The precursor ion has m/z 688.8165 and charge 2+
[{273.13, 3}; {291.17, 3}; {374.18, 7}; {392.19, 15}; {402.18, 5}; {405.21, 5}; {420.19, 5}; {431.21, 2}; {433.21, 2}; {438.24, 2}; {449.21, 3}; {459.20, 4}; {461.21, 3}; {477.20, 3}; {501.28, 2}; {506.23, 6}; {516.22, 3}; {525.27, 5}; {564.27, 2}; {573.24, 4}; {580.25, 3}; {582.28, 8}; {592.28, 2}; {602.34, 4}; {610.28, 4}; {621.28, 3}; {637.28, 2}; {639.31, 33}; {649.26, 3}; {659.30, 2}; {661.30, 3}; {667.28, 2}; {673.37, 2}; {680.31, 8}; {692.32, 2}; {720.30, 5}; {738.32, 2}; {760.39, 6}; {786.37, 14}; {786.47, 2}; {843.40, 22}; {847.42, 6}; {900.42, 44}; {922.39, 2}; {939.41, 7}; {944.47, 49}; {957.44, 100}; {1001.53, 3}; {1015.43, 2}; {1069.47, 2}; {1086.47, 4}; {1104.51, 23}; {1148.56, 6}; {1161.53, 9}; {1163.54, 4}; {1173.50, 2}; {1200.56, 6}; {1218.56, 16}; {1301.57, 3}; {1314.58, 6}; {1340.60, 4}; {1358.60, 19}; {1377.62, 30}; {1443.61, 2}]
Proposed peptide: GTGGFGGGFGGSFSGK - almost certain, 99%
Mods: none
Formula: C61H85N17O20
Monoisotopic mass: 1375.6157 Da
Intensity explained: 62%
Bonds covered: 13 of 15
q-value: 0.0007
Observed mass: 1375.618 Da
Specificity: one end was not made by the enzyme
Order taken from the database: G1-T2, G15-K16
Labelled peaks: 957.44 [y11], 900.42 [y10], 639.31 [y7], 1104.51 [y12], 843.40 [y9], 1218.56 [y14], 392.19 [a5], 786.37 [y8], 1161.53 [y13], 582.28 [y6], 680.31 [parent-NH3^2+], 1200.56 [y14-H2O], 420.19 [b5], 525.27 [y5], 402.18 [b5-H2O], 720.30 [b9-H2O], 1086.47 [b13], 573.24 [b8-H2O], 459.20 [b6-H2O], 1301.57 [y15-H2O], 291.17 [y3], 516.22 [b7-H2O], 477.20 [b6], 449.21 [a6], 564.27 [y6-H2O], 438.24 [y4], 738.32 [b9], 1173.50 [b14]

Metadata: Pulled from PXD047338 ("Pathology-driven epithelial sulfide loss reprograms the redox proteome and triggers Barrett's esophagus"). Derived from Homo sapiens. Biopsies lysed in HEN buffer with NBF-Cl; persulfidated proteins enriched (dimedone-based switch) or total proteome after methanol/chloroform precipitation; trypsin digestion, HLB desalting; nanoLC C18 gradient, timsTOF Pro 2 PASEF DDA; PEAKS Online. Sample conditions: material: esophageal biopsy. Proteolytic enzyme: trypsin. Recorded on timsTOF Pro 2.